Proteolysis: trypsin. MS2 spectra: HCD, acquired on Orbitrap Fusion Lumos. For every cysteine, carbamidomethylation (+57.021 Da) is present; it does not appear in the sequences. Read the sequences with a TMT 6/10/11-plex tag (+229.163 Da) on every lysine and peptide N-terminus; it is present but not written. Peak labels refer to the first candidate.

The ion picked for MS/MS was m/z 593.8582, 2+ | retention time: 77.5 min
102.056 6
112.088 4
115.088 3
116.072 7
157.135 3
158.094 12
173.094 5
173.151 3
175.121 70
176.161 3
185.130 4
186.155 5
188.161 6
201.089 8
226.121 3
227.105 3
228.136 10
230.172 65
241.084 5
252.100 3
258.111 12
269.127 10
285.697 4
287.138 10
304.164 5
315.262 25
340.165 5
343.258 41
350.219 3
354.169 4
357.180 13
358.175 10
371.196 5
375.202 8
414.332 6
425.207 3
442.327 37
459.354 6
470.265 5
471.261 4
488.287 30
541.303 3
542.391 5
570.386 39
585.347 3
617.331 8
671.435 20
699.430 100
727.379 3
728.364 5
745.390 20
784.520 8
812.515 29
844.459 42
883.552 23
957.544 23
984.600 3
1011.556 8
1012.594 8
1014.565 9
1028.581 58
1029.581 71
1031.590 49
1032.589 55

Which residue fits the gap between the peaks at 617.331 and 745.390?
Spacing 128.059 -> glutamine (Q), residue mass 128.059.

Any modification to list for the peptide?
None.

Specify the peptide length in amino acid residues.
8 residues in total.

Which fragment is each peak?
| m/z | ion |
|---|---|
| 175.121 | y1 |
| 304.164 | y2 |
| 375.202 | y3 |
| 488.287 | y4 |
| 617.331 | y5 |
| 745.390 | y6 |
| 844.459 | y7 |
| 343.258 | b1 |
| 442.327 | b2 |
| 570.386 | b3 |
| 699.430 | b4 |
| 812.515 | b5 |
| 883.552 | b6 |
| 1012.594 | b7 |
| 158.094 | y1-NH3 |
| 287.138 | y2-NH3 |
| 358.175 | y3-NH3 |
| 471.261 | y4-NH3 |
| 727.379 | y6-H2O |
| 728.364 | y6-NH3 |
| 315.262 | a1 |
| 414.332 | a2 |
| 542.391 | a3 |
| 671.435 | a4 |
| 784.520 | a5 |
| 984.600 | a7 |
| 585.347 | precursor-NH3++ |
| 157.135 | internal IA-CO |
| 173.094 | internal AE-CO |
| 185.130 | internal IA |
| 201.089 | internal AE |
| 228.136 | internal VQ |
| 258.111 | internal QE |
| 357.180 | internal VQE |
| 371.196 | internal QEI |
| 470.265 | internal VQEI |
| 102.056 | immonium E |
| 112.088 | immonium R-NH3 |
| 230.172 | whole tag |

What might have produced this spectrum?
LVQEIAER
Confidence: 99%

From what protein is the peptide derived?
Coenzyme A biosynthesis bifunctional protein CoaBC (coaBC, B8FSC0), residues 388 to 395.

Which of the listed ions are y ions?
y1, y2, y3, y4, y5, y6 and y7.